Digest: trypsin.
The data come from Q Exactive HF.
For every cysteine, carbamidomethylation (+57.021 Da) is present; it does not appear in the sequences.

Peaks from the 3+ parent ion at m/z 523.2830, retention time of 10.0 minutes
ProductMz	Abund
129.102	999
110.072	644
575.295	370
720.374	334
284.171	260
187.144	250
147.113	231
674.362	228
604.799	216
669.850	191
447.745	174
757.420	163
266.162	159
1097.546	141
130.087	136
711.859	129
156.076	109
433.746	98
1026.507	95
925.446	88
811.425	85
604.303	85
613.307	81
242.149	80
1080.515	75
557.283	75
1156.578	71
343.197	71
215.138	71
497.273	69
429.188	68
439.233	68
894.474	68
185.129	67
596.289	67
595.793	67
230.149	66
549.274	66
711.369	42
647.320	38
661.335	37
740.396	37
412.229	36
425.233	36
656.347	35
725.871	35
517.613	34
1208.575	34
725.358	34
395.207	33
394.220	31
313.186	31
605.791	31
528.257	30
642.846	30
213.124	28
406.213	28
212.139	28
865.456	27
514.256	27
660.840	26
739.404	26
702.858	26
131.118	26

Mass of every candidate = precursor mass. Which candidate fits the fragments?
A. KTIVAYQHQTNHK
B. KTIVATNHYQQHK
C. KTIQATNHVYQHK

Option: C; peptide: KTIQATNHVYQHK. b and y ion matches: 9 for A, 10 for B and 20 for C.

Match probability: 99%
Peak annotations: 110.072: immonium H, 129.102: y1-H2O, 130.087: y1-NH3, 147.113: y1, 187.144: internal TI-CO, 212.139: b2-H2O, 213.124: b2-NH3, 215.138: internal TI, 230.149: b2, 242.149: internal IQ, 266.162: y2-H2O, 284.171: y2, 313.186: b6-H2O^2, 343.197: internal TIQ, 394.220: y3-H2O, 395.207: y3-NH3, 406.213: y6^2, 412.229: y3, 429.188: internal YQH, 439.233: b8-NH3^2, 447.745: b8^2, 497.273: b9^2, 517.613: precursor-NH3^3, 528.257: internal HVYQ, 549.274: y9^2, 557.283: y4-H2O, 575.295: y4, 604.303: y10-H2O^2, 604.799: y10-NH3^2, 613.307: y10^2, 642.846: b11^2, 660.840: y11-H2O^2, 661.335: y11-NH3^2, 669.850: y11^2, 674.362: y5, 702.858: b12-NH3^2, 711.369: b12^2, 711.859: y12-NH3^2, 720.374: y12^2, 739.404: b7-H2O, 740.396: b7-NH3, 757.420: b7, 811.425: y6, 894.474: b8, 1026.507: y8, 1080.515: y9-NH3, 1097.546: y9, 1208.575: y10-NH3